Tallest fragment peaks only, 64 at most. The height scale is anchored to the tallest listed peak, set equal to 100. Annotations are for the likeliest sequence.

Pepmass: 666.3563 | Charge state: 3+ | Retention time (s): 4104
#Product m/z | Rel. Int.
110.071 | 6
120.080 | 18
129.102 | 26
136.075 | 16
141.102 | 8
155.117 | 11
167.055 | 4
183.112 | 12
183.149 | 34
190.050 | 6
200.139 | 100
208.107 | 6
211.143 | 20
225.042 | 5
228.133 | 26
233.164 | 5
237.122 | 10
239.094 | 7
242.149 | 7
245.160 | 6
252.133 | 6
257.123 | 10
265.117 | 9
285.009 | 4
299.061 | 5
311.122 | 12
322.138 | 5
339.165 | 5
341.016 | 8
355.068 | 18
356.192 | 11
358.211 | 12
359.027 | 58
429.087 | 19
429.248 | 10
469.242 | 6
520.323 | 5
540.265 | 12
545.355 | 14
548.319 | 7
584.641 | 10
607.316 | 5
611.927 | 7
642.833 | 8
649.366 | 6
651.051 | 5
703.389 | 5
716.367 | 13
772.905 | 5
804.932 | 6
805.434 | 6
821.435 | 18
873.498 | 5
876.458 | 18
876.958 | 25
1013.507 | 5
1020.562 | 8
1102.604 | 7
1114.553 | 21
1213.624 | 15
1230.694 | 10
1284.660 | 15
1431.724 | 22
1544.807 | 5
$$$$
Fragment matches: y2 311.122, y4 540.265, y8 1013.507, y9 1114.553, y10 1213.624, y10^2 607.316, y11 1284.660, y11^2 642.833, y12 1431.724, y12^2 716.367, y13 1544.807, y13^2 772.905, y14^2 821.435, b2 228.133, b3 356.192, y15-H2O^2 876.458, y15-NH3^2 876.958, b3-NH3 339.165, b5-H2O 548.319, a2 200.139, int(PI-CO) 183.149, int(PI) 211.143, int(TY-CO) 237.122, int(IQ) 242.149, int(TY) 265.117, int(PIF) 358.211, int(PIFA) 429.248, Imm-F 120.080, Imm-Y 136.075
Possible peptides:
1. NIQPIFAVTSRMVKTYE | 99%
Mods: none
Monoisotopic mass: 1996.0452 Da
Share of listed intensity explained: 59%
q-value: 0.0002
From protein: Integrin beta-2 (ITGB2, P05107)
Location: 315-331
Organism: Homo sapiens
Stretches of unproven order: N1-I2, S10-V13, K14-T15, Y16-E17

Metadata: Sample from Homo sapiens. The sample: material: tumor tissue; clinical group: clear cell renal cell carcinoma; extract: HLA class II peptides (Tü39 and L243 immunoprecipitation). Take into account that no protease digestion was applied to these peptides. Spectra from LTQ Orbitrap, fragmentation method HCD.